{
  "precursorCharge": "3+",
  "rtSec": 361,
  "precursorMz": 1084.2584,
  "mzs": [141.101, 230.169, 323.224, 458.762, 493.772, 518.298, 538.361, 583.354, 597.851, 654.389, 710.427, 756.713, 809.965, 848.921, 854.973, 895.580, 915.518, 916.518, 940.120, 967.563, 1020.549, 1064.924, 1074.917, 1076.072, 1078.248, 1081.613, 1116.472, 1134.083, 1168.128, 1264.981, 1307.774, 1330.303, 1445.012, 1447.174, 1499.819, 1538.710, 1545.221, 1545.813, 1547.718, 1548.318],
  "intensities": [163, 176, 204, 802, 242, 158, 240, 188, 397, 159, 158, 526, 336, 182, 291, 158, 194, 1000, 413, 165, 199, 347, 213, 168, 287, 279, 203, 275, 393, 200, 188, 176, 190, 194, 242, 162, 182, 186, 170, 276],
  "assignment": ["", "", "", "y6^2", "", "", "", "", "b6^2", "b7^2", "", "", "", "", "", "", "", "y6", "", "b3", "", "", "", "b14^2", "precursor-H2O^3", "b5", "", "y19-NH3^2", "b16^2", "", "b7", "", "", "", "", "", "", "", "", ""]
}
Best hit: [+304.2071]-K[+304.2071]DDGGIIIC[+57.0215]EAQNQALPSGHSK[+304.2071]
Conf.: 90%
Alternatives: n/a
PTMs: a TMTpro tag on the N-terminus, a TMTpro tag on K1, carbamidomethylation on C9 and a TMTpro tag on K22
Monoisotopic mass: 3249.7597 Da
Error: -2.0 ppm
Bond coverage: 6 of 21
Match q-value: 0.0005
Organism: Homo sapiens
Precursor neutral mass: 3249.753 Da

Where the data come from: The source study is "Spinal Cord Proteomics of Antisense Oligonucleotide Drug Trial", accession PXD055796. Source organism: Homo sapiens. Sample conditions: run type: fraction series; material: spinal cord tissue; extract: high-pH reversed-phase peptide fraction; fraction: 86. Proteins were digested with trypsin. The measurements used Orbitrap Astral as the mass spectrometer and HCD for fragmentation.